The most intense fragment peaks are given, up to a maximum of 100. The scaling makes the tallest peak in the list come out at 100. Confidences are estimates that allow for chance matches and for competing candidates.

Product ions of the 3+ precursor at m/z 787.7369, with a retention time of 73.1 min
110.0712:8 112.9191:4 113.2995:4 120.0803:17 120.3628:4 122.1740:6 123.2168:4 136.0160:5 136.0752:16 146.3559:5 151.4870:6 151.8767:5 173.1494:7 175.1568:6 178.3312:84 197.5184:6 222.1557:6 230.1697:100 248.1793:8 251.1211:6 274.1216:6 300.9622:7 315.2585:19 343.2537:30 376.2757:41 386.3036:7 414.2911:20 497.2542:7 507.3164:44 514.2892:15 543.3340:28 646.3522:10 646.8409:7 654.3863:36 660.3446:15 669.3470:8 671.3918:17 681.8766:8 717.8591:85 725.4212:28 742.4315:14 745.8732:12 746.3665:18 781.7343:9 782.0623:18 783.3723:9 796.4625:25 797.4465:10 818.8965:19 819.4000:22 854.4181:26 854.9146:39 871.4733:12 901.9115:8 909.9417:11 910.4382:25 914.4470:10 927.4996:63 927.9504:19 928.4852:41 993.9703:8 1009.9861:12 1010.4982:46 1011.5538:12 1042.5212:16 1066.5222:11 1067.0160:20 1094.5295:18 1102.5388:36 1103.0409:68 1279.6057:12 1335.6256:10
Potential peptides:
  (+229.16)-LAEQAERYEDMAAFMK(+229.16) | almost certain
Modifications: a TMT 6/10/11-plex tag on the N-terminus and a TMT 6/10/11-plex tag on K16; Chemical formula: C98[13C]8H167N23[15N]2O31S2; Theoretical neutral mass: 2360.1910 Da; Precursor mass error: -0.9 ppm; Cleavages seen: 14 of 15; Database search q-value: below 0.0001
Explained peaks:
m/z 120.0803: imm. F
m/z 136.0752: imm. Y
m/z 230.1697: cleaved tag
m/z 274.1216: internal MAA
m/z 315.2585: a1
m/z 343.2537: b1
m/z 376.2757: y1
m/z 414.2911: b2
m/z 507.3164: y2
m/z 514.2892: b7²⁺
m/z 543.3340: b3
m/z 654.3863: y3
m/z 660.3446: b9²⁺
m/z 671.3918: b4
m/z 717.8591: b10²⁺
m/z 725.4212: y4
m/z 742.4315: b5
m/z 745.8732: y10²⁺
m/z 781.7343: p-H2O³⁺
m/z 782.0623: p-NH3³⁺
m/z 783.3723: b11²⁺
m/z 796.4625: y5
m/z 818.8965: b12²⁺
m/z 819.4000: b12²⁺ M+1
m/z 854.4181: b13²⁺
m/z 854.9146: b13²⁺ M+1
m/z 871.4733: b6
m/z 909.9417: y13²⁺
m/z 927.4996: y6
m/z 927.9504: b14²⁺
m/z 1009.9861: y15²⁺
m/z 1042.5212: y7

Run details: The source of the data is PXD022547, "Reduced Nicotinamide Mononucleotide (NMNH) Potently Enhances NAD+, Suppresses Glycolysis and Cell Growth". The material is from Homo sapiens. Recorded for this sample: material: cultured cells. Proteins were cut into peptides with trypsin. Acquisition details: instrument Orbitrap Fusion Lumos, fragmentation HCD.